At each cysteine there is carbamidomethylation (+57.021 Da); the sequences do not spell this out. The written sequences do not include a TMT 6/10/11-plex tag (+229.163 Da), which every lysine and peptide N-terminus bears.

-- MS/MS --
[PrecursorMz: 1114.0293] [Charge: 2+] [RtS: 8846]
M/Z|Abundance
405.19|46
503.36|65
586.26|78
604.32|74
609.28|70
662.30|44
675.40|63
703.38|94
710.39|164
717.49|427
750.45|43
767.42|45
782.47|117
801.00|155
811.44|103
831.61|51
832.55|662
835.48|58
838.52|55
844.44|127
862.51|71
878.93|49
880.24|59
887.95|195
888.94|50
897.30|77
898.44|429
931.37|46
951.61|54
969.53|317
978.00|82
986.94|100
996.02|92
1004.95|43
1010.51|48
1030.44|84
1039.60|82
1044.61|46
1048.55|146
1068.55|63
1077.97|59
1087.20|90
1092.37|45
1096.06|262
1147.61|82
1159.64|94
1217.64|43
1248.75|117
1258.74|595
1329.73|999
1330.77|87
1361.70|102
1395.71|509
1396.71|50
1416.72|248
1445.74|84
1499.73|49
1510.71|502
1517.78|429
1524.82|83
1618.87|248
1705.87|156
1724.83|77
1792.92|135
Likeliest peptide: LCTLDPDDVASTTSSSESL 99%
Modified residues: only the fixed ones
Bonds covered: 13 of 18
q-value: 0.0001
Taxon: Homo sapiens
Order taken from the database: L1-C2, P6-D7, S16-L19
Fragment matches: 609.28 is y6, 710.39 is y7, 811.44 is y8, 898.44 is y9, 969.53 is y10, 1068.55 is y11, 1395.71 is y14, 1510.71 is y15, 1724.83 is y17, 503.36 is b2, 604.32 is b3, 717.49 is b4, 832.55 is b5, 1044.61 is b7, 1159.64 is b8, 1258.74 is b9, 1329.73 is b10, 1416.72 is b11, 1517.78 is b12, 1618.87 is b13, 1705.87 is b14, 1792.92 is b15, 951.61 is y10-18, 586.26 is b3-18, 1499.73 is b12-18, 1330.77 is b10 13C, 1396.71 is y14 13C

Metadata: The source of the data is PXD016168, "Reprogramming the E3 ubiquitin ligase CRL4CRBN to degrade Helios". organism=Homo sapiens. The sample: run type: fraction series; strain: Jurkat; material: cells; health: T-cell acute lymphoblastic leukemia cell line; time: 4 hours; tmt channels: vehicle (DMSO) x3, ALV1 1 µM, ALV2 1 µM; fraction: 10. Cleavage enzyme: trypsin. The mass spectrometer used was Orbitrap Fusion Lumos, with CID as the fragmentation method. MS2 resolution: low (0.5 m/z tolerance).